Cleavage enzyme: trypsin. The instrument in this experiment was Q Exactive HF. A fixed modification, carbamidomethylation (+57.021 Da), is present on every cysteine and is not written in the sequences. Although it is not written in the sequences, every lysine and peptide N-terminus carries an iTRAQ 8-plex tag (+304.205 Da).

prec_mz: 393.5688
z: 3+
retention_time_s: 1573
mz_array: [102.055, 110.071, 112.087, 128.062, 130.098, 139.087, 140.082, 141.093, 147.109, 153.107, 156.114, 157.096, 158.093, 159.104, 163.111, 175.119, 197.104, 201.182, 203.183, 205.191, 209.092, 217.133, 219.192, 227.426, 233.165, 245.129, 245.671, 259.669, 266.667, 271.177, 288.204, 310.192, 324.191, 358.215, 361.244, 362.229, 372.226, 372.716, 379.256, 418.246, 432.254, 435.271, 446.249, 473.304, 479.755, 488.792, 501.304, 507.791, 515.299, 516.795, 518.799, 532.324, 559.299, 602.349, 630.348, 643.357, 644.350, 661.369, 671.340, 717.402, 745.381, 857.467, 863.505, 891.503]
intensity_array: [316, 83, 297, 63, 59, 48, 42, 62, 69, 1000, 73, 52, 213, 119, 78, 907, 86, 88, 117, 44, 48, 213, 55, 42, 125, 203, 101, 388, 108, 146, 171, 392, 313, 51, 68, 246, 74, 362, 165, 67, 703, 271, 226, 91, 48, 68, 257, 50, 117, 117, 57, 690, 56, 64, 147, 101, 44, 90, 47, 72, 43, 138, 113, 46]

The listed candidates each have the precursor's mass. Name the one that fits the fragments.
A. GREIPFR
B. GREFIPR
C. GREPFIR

C = GREPFIR. Series b and y, matched ions: 7 for A, 7 for B and 12 for C.

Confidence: 99%
Ions assigned: y(1) at 175.119; y(2) at 288.204; y(3) at 435.271; y(4) at 532.324; y(4)^2 at 266.667; y(5) at 661.369; b(1) at 362.229; b(2)^2 at 259.669; b(3)^2 at 324.191; b(4)^2 at 372.716; b(5) at 891.503; b(5)^2 at 446.249; y(1)-NH3 at 158.093; y(2)-NH3 at 271.177; y(3)-NH3 at 418.246; y(4)-NH3 at 515.299; y(5)-H2O at 643.357; y(5)-NH3 at 644.350; b(2)-NH3 at 501.304; b(3)-NH3 at 630.348; a(5) at 863.505; int PF-CO at 217.133; int PF at 245.129; int PFI at 358.215; imm E at 102.055; imm R-NH3 at 112.087